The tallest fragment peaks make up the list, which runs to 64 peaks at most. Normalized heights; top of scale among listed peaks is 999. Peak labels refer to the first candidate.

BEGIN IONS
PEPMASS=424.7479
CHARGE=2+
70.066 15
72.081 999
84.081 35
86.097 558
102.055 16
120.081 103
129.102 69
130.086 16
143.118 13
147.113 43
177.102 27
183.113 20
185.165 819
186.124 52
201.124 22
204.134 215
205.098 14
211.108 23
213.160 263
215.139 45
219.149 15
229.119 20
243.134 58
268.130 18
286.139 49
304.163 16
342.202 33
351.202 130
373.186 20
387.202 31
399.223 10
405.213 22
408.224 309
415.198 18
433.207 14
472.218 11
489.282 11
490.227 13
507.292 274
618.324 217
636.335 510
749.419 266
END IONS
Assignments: {"147.11": "y1", "204.13": "y2", "351.20": "y3", "408.22": "y4", "507.29": "y5", "636.34": "y6", "749.42": "y7", "213.16": "b2", "342.20": "b3", "129.10": "y1-18", "130.09": "y1-17", "186.12": "y2-18", "618.32": "y6-18", "185.17": "a2", "177.10": "int(GF-28)", "201.12": "int(EV-28)", "205.10": "int(GF)", "211.11": "int(EV-18)", "215.14": "int(LE-28)", "229.12": "int(EV)", "243.13": "int(LE)", "268.13": "int(EVG-18)", "286.14": "int(EVG)", "304.16": "int(VGF)", "399.22": "int(LEVG)", "433.21": "int(EVGF)", "72.08": "imm. V", "84.08": "imm. K-17", "86.10": "imm. L/I", "102.06": "imm. E", "120.08": "imm. F"}
ID: VLEVGFGK
Match confidence: 99%
Explained intensity: 97%
Order taken from the database: none

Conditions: This sample is of Nitrososphaera viennensis EN76 origin. Sample details: strain: EN76; material: membrane fraction; medium: freshwater medium with ammonium chloride and pyruvate; setting: continuous bioreactor culture; extract: n-dodecyl-beta-D-maltoside solubilised membrane proteins, gel bands. For digestion, trypsin was used. Analysis was carried out on Q Exactive HF. Multiply charged fragments may be listed at their singly charged m/z, since the data were charge-deconvoluted.